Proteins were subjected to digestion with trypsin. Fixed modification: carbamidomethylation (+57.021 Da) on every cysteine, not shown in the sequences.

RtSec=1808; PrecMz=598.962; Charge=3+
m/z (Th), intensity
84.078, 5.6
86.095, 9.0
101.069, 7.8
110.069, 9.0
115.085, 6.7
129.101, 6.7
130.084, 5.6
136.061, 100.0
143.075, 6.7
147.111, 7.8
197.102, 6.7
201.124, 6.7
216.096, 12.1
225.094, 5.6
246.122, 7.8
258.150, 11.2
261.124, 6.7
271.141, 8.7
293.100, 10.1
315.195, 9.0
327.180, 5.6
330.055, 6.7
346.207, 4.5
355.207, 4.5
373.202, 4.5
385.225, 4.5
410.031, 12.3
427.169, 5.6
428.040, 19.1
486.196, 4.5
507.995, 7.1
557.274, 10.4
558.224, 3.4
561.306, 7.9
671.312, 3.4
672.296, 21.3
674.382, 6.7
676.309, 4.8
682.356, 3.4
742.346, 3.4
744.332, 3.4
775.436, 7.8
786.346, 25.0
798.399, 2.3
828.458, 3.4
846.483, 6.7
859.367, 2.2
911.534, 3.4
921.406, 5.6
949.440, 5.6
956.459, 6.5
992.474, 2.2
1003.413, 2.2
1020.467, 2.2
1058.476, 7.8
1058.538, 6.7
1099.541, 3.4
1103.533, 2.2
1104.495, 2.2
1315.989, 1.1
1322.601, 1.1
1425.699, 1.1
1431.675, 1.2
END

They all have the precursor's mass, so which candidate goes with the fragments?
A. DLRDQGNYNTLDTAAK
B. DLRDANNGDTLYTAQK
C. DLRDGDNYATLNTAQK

C, that is, DLRDGDNYATLNTAQK. Series b and y, matched ions: 2 for A, 4 for B and 11 for C.

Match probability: 0.99
Assigned peaks: [(86.095, "L/I immonium"), (101.069, "Q immonium"), (129.101, "y1-H2O+"), (130.084, "y1-NH3+"), (147.111, "y1+"), (201.124, "a2+"), (258.150, "y2-NH3+"), (346.207, "y3+"), (385.225, "b3+"), (557.274, "b5+"), (561.306, "y5+"), (672.296, "b6+"), (674.382, "y6+"), (775.436, "y7+"), (786.346, "b7+"), (828.458, "y8-H2O+"), (846.483, "y8+"), (921.406, "a8+"), (949.440, "b8+"), (992.474, "y9-NH3+"), (1003.413, "b9-NH3+"), (1020.467, "b9+"), (1104.495, "b10-NH3+"), (1431.675, "b13-H2O+")]